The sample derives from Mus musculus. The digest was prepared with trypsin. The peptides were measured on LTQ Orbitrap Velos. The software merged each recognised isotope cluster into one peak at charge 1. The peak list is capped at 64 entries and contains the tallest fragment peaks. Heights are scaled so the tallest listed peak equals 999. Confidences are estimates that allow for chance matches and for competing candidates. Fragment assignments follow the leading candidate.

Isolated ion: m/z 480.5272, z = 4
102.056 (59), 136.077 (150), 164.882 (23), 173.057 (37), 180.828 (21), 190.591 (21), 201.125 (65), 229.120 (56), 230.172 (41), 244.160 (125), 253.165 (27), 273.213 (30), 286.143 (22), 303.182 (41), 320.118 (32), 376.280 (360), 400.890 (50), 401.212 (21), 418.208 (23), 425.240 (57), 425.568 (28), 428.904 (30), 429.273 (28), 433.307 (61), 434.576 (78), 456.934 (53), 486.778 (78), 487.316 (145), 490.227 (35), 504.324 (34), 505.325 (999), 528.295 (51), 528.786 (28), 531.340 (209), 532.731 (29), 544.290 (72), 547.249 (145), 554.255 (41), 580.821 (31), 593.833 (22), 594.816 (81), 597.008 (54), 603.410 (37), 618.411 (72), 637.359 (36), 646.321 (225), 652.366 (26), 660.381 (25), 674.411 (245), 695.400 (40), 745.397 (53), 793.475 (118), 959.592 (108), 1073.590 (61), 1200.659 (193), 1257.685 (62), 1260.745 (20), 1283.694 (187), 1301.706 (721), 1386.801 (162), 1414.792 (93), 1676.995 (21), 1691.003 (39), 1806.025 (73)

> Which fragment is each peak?
505.325 → y2
1301.706 → b9
376.280 → y1
1200.659 → b8
1283.694 → b9-H2O
1386.801 → a10
487.316 → y2-H2O
244.160 → y2-H2O++
1414.792 → b10
434.576 → b9+++
1806.025 → y11
618.411 → y3
201.125 → a2
102.056 → Imm-E
229.120 → b2
400.890 → b8+++
230.172 → cleaved tag
1691.003 → y10
253.165 → y2++

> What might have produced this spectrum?
LDLRDDK(tmt)DTIEK(tmt) (98%)

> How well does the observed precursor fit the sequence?
Using the theoretical m/z of 480.5267, one obtains an error of +1.0 ppm.

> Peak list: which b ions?
b2, b8, b9 and b10.

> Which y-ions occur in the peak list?
y1, y2, y3, y10 and y11.

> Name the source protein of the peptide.
Ras-related C3 botulinum toxin substrate 1 (Rac1, P63001), residues 117 to 128 (shared; other genes: 1).